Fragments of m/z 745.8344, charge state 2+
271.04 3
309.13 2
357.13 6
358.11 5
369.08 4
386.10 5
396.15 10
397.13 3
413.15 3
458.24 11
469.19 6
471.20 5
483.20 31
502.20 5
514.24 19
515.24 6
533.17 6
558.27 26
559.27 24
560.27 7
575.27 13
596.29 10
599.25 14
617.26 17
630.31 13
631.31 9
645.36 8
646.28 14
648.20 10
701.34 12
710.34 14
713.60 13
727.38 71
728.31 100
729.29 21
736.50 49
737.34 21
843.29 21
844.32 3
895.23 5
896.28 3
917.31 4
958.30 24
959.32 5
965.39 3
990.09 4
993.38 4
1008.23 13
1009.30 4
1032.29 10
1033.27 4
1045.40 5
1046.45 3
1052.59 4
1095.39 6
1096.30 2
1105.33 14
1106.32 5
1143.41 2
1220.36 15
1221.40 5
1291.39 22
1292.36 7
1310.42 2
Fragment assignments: 309.13 y2 +QR(+6.02); 396.15 y3 +S; 483.20 y4 +S; 596.29 y5 +I; 843.29 y7 +SC(+57.02); 958.30 y8 +D; 1105.33 y9 +F; 1220.36 y10 +D; 1291.39 y11 +A; 646.28 y11²⁺; 710.34 y12²⁺ +Q; 271.04 b3 +AQA; 386.10 b4 +D; 533.17 b5 +F; 648.20 b6 +D; 895.23 b8 +SC(+57.02); 1008.23 b9 +I; 1095.39 b10 +S; 1310.42 b12 +SQ; 701.34 y12-H2O²⁺; 369.08 b4-NH3; 736.50 precursor-H2O²⁺; 397.13 y3 iso1; 844.32 y7 iso1; 896.28 b8 iso1; 959.32 y8 iso1; 1009.30 b9 iso1; 1096.30 b10 iso1; 1106.32 y9 iso1; 1221.40 y10 iso1
Putative peptide: AQADFDSC(+57.02)ISSQR(+6.02) 99%
Chemical formula: C53[13C]6H93N19O24S
Monoisotopic mass: 1489.6563 Da
Bond coverage: 11 of 12
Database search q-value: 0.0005
Protein's organism: Homo sapiens
Precursor neutral mass: 1489.654 Da

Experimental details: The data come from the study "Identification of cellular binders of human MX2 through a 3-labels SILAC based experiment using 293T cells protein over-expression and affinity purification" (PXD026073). The sample derives from Homo sapiens. SILAC-labelled 293T cells transfected with tagged constructs; streptavidin affinity purification; pooled samples on SDS-PAGE, in-gel trypsin digestion; nanoLC C18 reversed phase, Orbitrap Velos Pro, data-dependent Top20 CID. Recorded for this sample: strain: 293T; material: cell lysate; extract: streptavidin affinity purification. Proteins were cut into peptides with trypsin. Data acquired on LTQ Orbitrap Velos. Fragment masses are of low resolution, good to about 0.5 m/z.